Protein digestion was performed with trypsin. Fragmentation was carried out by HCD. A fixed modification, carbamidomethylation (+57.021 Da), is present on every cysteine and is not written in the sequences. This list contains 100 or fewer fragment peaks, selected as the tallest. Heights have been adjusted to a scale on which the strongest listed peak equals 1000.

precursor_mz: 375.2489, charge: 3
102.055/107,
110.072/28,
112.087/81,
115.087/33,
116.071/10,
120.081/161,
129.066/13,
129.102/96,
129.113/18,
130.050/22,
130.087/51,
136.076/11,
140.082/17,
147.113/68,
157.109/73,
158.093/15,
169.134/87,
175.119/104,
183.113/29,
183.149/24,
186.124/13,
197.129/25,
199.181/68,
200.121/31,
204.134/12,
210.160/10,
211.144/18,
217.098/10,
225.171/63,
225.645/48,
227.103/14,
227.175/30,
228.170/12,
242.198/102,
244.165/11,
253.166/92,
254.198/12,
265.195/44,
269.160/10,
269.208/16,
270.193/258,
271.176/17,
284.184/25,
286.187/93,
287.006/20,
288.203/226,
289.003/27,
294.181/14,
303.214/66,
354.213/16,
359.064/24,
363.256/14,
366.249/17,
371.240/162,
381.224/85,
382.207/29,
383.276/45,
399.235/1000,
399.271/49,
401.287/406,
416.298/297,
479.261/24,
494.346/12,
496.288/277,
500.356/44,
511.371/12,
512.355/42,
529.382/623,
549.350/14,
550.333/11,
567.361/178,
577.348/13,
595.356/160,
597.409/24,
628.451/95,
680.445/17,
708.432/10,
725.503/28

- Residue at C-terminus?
  It is lysine (K).

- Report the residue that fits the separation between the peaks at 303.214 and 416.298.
  The difference is 113.084, which corresponds to leucine or isoleucine (L/I), residue mass 113.084.

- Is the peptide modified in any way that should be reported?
  No modifications to list.

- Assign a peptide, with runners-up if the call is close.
  RIEPVLIRK (prob. 0.99)

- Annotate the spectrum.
  E immonium at 102.055, R-NH3 immonium at 112.087, y1-H2O at 129.102, a1 at 129.113, y1-NH3 at 130.087, y1 at 147.113, int. PV-CO at 169.134, int. PV at 197.129, int. LI-CO at 199.181, b3(2+) at 200.121, int. EP at 227.103, int. LI at 227.175, a2 at 242.198, b2-NH3 at 253.166, y4(2+) at 265.195, b2 at 270.193, y2-NH3 at 286.187, y2 at 303.214, y6(2+) at 363.256, a3 at 371.240, b3-H2O at 381.224, b3-NH3 at 382.207, int. LIR at 383.276, b3 at 399.235, y3-NH3 at 399.271, y3 at 416.298, b4-NH3 at 479.261, b4 at 496.288, y4-H2O at 511.371, y4-NH3 at 512.355, y4 at 529.382, a5 at 567.361, b5-H2O at 577.348, b5 at 595.356, y5 at 628.451, y6 at 725.503

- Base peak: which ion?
  m/z: 399.235 | Ion: b3 | Description: the first 3 residues (RIE), charge 1+